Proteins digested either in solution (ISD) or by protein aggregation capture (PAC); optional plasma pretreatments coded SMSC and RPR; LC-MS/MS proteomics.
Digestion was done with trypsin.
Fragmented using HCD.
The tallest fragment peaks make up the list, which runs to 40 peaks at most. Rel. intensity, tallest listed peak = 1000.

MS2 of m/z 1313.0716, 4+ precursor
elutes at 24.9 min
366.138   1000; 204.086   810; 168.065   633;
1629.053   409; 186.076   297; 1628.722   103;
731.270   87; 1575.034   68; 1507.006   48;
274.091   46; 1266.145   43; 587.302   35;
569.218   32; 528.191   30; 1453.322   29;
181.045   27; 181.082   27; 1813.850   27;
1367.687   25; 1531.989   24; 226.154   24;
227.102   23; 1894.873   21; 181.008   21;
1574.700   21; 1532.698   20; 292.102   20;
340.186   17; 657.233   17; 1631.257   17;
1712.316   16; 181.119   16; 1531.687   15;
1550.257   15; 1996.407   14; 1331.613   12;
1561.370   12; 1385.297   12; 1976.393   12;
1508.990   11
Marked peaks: -
Likeliest peptide: unknown
Neutral mass: 5248.257 Da